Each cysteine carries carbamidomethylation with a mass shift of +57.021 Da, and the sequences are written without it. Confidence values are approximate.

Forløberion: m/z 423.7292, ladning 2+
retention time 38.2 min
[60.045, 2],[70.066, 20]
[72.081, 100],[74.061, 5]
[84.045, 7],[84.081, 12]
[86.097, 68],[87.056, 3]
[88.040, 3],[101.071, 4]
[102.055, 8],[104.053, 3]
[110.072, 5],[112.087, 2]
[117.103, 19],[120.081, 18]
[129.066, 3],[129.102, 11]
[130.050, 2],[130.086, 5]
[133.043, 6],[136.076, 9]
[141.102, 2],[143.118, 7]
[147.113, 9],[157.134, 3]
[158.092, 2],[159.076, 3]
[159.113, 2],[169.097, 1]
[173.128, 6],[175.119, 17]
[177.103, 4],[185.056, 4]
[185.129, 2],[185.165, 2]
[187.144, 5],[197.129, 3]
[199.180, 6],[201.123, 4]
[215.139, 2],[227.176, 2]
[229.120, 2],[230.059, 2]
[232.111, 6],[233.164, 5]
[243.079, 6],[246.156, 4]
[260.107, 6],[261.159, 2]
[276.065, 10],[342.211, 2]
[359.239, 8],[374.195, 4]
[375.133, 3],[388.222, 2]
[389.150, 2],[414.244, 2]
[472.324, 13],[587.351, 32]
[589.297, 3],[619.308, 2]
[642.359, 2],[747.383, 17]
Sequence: VCDILAR, very strong
Modified residues: only the fixed ones
Elemental formula: C35H63N11O11S
Calculated mass: 845.4429 Da
Precursor mass error: +1.1 ppm
Intensity explained: 60%
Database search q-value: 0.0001
Protein match: Uncharacterized protein (GL50803_002338, A8BS19)
Protein positions: 138-144
Observed mass: 845.444 Da
Peak annotations:
[60.045, 2] (?),[70.066, 20] (?)
[72.081, 100] (imm. V),[74.061, 5] (?)
[84.045, 7] (?),[84.081, 12] (?)
[86.097, 68] (imm. L/I),[87.056, 3] (?)
[88.040, 3] (imm. D),[101.071, 4] (?)
[102.055, 8] (?),[104.053, 3] (?)
[110.072, 5] (?),[112.087, 2] (imm. R-NH3)
[117.103, 19] (?),[120.081, 18] (?)
[129.066, 3] (?),[129.102, 11] (?)
[130.050, 2] (?),[130.086, 5] (?)
[133.043, 6] (imm. C(cam)),[136.076, 9] (?)
[141.102, 2] (?),[143.118, 7] (?)
[147.113, 9] (?),[157.134, 3] (LA-CO internal)
[158.092, 2] (y1-NH3),[159.076, 3] (?)
[159.113, 2] (?),[169.097, 1] (?)
[173.128, 6] (?),[175.119, 17] (y1)
[177.103, 4] (?),[185.056, 4] (?)
[185.129, 2] (LA internal),[185.165, 2] (?)
[187.144, 5] (?),[197.129, 3] (?)
[199.180, 6] (IL-CO internal),[201.123, 4] (DI-CO internal)
[215.139, 2] (?),[227.176, 2] (IL internal)
[229.120, 2] (DI internal),[230.059, 2] (?)
[232.111, 6] (a2),[233.164, 5] (?)
[243.079, 6] (?),[246.156, 4] (y2)
[260.107, 6] (b2),[261.159, 2] (?)
[276.065, 10] (CD internal),[342.211, 2] (y3-NH3)
[359.239, 8] (y3),[374.195, 4] (y6++)
[375.133, 3] (b3),[388.222, 2] (?)
[389.150, 2] (CDI internal),[414.244, 2] (?)
[472.324, 13] (y4),[587.351, 32] (y5)
[589.297, 3] (?),[619.308, 2] (?)
[642.359, 2] (?),[747.383, 17] (y6)

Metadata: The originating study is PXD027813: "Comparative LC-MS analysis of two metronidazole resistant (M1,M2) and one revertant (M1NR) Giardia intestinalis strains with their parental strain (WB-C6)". This one is from Giardia lamblia ATCC 50803. Sample conditions: material: trophozoite cells; medium: TYI-S-33; strain: WB-C6; genotype: parental, metronidazole sensitive. Enzymatic digestion was performed using trypsin. Instrument: Q Exactive Plus, HCD.